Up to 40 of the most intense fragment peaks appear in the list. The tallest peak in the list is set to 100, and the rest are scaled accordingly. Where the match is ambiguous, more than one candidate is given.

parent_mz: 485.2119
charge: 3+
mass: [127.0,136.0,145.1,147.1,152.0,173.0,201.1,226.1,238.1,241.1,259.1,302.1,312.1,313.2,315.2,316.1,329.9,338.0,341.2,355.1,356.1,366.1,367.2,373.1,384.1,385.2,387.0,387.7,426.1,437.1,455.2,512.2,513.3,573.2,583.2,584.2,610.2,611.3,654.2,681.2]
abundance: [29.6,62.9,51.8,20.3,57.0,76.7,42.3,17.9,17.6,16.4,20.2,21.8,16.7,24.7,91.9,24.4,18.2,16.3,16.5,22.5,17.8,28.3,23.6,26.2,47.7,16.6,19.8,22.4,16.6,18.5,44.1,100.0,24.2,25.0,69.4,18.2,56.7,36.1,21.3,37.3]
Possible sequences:
#1 GDVTAEEAAGAS(+79.97)PAK: 0.99
Modified residues: phosphorylation on S12
Mass error: +0.3 ppm
Share of listed intensity explained: 52%
Protein match: MARCKS-related protein (Marcksl1, P28667)
Residues: 11-25
Taxon: Mus musculus
Measured neutral mass: 1452.614 Da
Order taken from the database: G1-D2, V3-T4, A5-E6, E7-A8, G10-S12, P13-A14
Explained peaks:
145.1 a2
147.1 y1
173.0 b2
315.2 y3
341.2 y7^2+
355.1 b4-H2O
373.1 b4
384.1 y4-H3PO4
385.2 y4-H3PO4 isotope
426.1 b5-H2O
455.2 y5-H3PO4
512.2 y6-H3PO4
513.3 y6-H3PO4 isotope
573.2 b6
610.2 y6
654.2 b14^2+
681.2 y7

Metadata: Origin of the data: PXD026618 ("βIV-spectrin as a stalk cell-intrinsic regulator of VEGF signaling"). Derived from Mus musculus. Recorded for this sample: material: endothelial cells; extract: phosphopeptide enrichment, TiO2. Instrument of acquisition: Orbitrap Fusion Lumos. Expect fragment mass errors of up to 0.5 m/z.